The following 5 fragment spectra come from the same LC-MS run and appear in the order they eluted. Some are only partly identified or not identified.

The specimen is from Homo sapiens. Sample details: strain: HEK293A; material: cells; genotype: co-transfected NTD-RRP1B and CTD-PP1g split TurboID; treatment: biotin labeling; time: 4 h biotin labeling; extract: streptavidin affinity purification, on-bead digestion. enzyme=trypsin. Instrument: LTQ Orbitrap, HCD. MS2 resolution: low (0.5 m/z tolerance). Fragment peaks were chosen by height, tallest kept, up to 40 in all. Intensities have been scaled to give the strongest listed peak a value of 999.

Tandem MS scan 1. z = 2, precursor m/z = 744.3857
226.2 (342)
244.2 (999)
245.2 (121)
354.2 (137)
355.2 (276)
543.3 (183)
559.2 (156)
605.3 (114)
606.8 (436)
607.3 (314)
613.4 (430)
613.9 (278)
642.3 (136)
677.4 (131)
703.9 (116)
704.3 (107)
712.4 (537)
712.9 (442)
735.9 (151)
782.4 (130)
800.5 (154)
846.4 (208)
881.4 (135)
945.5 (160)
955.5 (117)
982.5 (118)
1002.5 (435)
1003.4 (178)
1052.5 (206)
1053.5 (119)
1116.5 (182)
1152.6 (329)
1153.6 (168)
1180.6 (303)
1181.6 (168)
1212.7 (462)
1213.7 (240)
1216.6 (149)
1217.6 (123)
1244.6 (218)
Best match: M[Oxidation]N[Deamidated]GRTVGIVGNQPK
Match probability: 0.40
Not ruled out: something unlisted 0.60
Interpreted peaks:
244.2 y2
1002.5 b10
613.4 y12^2+
226.2 y2-H2O
355.2 y3-NH3
1244.6 b12
846.4 b8
543.3 y5
1116.5 b11
1003.4 b10 isotope
945.5 b9
559.2 b5-H2O
1216.6 a12
354.2 y3-H2O
642.3 y6

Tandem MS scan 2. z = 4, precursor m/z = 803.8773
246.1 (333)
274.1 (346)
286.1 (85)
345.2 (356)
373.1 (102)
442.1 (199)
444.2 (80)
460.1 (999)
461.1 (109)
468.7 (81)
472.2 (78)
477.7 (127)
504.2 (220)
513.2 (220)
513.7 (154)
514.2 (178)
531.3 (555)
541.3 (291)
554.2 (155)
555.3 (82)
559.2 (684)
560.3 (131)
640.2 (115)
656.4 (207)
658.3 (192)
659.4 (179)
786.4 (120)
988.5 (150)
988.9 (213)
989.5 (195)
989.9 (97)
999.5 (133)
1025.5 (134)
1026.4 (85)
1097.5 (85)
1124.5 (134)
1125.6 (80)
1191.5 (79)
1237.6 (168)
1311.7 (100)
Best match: AHREMLESAVLPPEDMSQS[Formyl]GPSGSHPQGPR
Match probability: 0.20
Not ruled out: AHREMLESAVLPPEDMS[Formyl]QSGPSGSHPQGPR 0.05; AHREMLESAVLPPEDMSQSGPSGS[Formyl]HPQGPR 0.05; AHREMLESAVLPPEDMSQSGPS[Formyl]GSHPQGPR 0.05; something unlisted 0.65
Same sequence; the site is what is uncertain.
Interpreted peaks for the leading candidate:
559.2 b15^3+
513.2 b9^2+ or y15^3+
988.9 y19^2+
1237.6 b11
554.2 y5
1025.5 b9
1124.5 b10
477.7 b8^2+
1097.5 b20^2+
1026.4 b9 isotope
1125.6 b10 isotope
1191.5 y12

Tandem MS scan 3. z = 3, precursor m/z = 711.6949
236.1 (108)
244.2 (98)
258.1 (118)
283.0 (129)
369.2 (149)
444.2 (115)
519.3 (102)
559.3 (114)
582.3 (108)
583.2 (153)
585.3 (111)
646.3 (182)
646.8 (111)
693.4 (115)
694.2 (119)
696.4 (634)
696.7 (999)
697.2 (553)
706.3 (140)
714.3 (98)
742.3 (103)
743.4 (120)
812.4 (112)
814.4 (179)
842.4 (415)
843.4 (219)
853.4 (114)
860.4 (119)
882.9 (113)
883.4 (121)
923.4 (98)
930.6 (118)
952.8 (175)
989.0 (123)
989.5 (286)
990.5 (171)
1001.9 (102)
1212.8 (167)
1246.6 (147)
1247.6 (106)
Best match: IVRSEQEFQEQLES[Formyl]ARR
Match probability: 0.25
Not ruled out: something unlisted 0.75
Interpreted peaks:
696.4 b6-NH3
842.4 b7
989.5 b8
843.4 b7 isotope
646.3 y5
814.4 a7
990.5 b8 isotope
369.2 b3
1246.6 b10
883.4 y14^2+
444.2 y7^2+
559.3 b9^2+
585.3 b5
646.8 y10^2+
1247.6 b10 isotope
742.3 y6-NH3

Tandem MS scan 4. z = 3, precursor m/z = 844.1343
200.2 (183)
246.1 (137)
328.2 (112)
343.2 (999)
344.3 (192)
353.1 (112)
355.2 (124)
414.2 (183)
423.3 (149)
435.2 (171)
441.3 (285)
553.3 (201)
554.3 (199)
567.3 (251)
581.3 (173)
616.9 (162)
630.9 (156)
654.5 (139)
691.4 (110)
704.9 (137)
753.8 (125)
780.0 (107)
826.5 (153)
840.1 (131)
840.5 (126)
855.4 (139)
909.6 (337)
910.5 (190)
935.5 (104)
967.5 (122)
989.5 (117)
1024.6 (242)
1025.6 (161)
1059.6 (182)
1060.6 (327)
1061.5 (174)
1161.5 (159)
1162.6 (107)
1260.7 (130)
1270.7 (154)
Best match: AQKLLHYLGHVM[Oxidation]VN[Deamidated]GPTTPIPVK
Match probability: 0.95
Interpreted peaks:
343.2 y3
909.6 y9
441.3 b4
1024.6 y10 or b9
553.3 y5
910.5 y9 isotope
200.2 b2
581.3 b10^2+
1161.5 b10
630.9 b11^2+
1270.7 y12
826.5 a7
423.3 b4-H2O
654.5 y6
704.9 b12^2+
246.1 y2
840.1 b15^2+
1260.7 b11
753.8 y14^2+ or b13^2+
967.5 b8
989.5 b18^2+ or y18^2+
328.2 b3
691.4 b6
1162.6 b10 isotope

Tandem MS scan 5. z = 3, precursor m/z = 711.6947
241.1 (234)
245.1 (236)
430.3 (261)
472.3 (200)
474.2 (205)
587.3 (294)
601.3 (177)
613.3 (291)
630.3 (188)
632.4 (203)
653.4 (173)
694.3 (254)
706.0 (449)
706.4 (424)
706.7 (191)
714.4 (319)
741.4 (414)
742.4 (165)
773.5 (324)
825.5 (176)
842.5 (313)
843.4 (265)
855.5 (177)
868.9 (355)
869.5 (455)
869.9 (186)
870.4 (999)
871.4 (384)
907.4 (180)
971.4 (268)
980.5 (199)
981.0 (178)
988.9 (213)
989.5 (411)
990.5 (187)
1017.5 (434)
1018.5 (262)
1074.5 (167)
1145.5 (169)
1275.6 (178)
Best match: [Formyl]-IVRSEQEFQEQLESARR
Match probability: 0.85
Not ruled out: something unlisted 0.15
Interpreted peaks:
870.4 b7
706.0 precursor-H2O^3+
1017.5 b8
741.4 b6
871.4 b7 isotope
868.9 y14^2+
714.4 y6-NH3
842.5 y7-NH3 or a7
613.3 b5
1018.5 b8 isotope
430.3 y7^2+
245.1 y4^2+
241.1 b2
632.4 y10^2+
472.3 y4-NH3
601.3 y5-NH3
825.5 y13^2+
1145.5 b9
742.4 b6 isotope